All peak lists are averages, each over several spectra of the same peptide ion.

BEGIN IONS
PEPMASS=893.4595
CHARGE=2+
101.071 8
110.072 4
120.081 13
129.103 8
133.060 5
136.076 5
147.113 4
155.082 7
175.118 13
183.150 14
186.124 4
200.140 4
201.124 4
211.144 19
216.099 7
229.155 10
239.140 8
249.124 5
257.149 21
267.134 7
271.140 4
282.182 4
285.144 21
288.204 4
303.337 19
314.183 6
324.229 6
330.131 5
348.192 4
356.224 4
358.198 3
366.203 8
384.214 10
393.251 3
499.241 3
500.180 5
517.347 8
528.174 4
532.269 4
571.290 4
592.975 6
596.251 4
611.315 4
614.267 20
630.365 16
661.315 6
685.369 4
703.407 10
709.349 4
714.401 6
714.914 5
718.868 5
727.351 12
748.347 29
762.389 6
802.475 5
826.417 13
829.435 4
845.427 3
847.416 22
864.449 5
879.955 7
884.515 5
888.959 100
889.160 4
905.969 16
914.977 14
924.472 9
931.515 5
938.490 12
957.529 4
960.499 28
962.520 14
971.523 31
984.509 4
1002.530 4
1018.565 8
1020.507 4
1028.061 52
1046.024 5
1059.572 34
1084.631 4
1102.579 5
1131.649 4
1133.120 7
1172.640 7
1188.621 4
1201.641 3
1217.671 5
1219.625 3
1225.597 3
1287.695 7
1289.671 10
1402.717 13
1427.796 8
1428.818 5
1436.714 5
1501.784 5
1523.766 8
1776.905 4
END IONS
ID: (+42.01)-ELVDDIVLVSEDEIR (prob. 0.99)
Modified residues: acetylation on the N-terminus
Chemical formula: C77H128N18O30
Bonds covered: 12 of 14
Residues whose order the peaks leave open: E1-L2, D12-E13
Labelled peaks: 175.118 = y1, 257.149 = a2, 267.134 = b2-H2O, 285.144 = b2, 288.204 = y2, 330.131 = internal-VDD, 356.224 = a3, 366.203 = b3-H2O, 384.214 = b3, 499.241 = b4, 532.269 = y4, 596.251 = b5-H2O, 614.267 = b5, 661.315 = y5, 709.349 = b6-H2O, 727.351 = b6, 748.347 = y6, 826.417 = b7, 847.416 = y7, 960.499 = y8, 1059.572 = y9, 1172.640 = y10, 1287.695 = y11, 1402.717 = y12, 1501.784 = y13

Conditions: Species: Escherichia coli. Fragmentation by HCD.